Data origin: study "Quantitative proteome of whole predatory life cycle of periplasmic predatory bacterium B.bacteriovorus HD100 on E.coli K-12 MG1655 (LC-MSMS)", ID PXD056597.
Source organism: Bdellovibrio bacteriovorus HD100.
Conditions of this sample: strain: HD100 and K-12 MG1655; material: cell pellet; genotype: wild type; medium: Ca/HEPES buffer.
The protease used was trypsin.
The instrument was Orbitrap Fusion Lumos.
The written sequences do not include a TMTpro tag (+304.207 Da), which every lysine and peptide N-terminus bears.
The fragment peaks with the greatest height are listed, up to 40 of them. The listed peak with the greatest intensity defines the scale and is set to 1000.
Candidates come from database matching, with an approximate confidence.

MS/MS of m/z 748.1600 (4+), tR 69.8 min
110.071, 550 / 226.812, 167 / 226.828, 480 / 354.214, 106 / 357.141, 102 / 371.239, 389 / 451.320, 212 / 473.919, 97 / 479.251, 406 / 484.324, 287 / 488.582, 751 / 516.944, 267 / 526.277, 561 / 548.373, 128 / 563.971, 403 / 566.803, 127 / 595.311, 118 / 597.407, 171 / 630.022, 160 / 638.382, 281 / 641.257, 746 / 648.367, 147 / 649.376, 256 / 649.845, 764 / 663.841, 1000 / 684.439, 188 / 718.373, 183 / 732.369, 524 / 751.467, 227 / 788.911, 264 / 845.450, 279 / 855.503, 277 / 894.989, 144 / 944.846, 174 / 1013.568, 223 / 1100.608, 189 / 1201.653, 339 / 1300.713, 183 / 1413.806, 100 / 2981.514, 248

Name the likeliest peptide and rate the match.
YGLIHEDGHHLLVTSGTGNSILPVR - 99%

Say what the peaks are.
Imm-H	110.071
y3-17	354.214
y3	371.239
y4	484.324
b10^3	488.582
b11^3	526.277
b12^3	563.971
b7^2	566.803
b8^2	595.311
y5	597.407
b3	638.382
b9^2	663.841
y6	684.439
b10^2	732.369
b4	751.467
b11^2	788.911
b12^2	845.450
y8	855.503
b13^2	894.989
y10	1013.568
y11	1100.608
y12	1201.653
y13	1300.713
y14	1413.806

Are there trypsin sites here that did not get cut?
No.

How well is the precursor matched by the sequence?
The mass error is +0.1 ppm, as the calculated m/z is 748.1599.

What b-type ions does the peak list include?
b3, b4, b7, b8, b9, b10, b11, b12 and b13.